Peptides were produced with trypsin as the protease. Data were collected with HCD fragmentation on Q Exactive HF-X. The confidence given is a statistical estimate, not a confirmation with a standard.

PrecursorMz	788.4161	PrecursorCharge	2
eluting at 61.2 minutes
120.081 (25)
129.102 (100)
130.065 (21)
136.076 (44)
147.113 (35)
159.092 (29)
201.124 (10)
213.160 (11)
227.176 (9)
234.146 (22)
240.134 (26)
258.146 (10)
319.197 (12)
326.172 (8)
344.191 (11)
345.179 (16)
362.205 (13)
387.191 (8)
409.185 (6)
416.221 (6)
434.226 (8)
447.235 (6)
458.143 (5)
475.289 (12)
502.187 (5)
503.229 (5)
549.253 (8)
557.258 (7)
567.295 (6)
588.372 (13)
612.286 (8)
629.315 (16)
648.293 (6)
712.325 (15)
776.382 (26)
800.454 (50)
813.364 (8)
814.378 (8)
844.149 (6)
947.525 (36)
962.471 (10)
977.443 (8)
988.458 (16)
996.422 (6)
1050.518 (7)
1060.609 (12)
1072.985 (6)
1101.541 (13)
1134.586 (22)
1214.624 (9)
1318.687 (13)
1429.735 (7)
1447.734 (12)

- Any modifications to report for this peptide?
  No, there is none to report.

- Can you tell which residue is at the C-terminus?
  Residue: lysine (K).

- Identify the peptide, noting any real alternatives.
  KEEELFPDLIQSK, 0.99

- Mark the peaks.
  147.113 -> y1, 234.146 -> y2, 362.205 -> y3, 475.289 -> y4, 588.372 -> y5, 800.454 -> y7, 947.525 -> y8, 1060.609 -> y9, 1318.687 -> y11, 1447.734 -> y12, 258.146 -> b2, 387.191 -> b3, 629.315 -> b5, 776.382 -> b6, 988.458 -> b8, 1101.541 -> b9, 1214.624 -> b10, 1429.735 -> b12, 129.102 -> y1-18, 344.191 -> y3-18, 345.179 -> y3-17, 240.134 -> b2-18, 612.286 -> b5-17, 227.176 -> internal-LI, 326.172 -> internal-PDL, 120.081 -> F immonium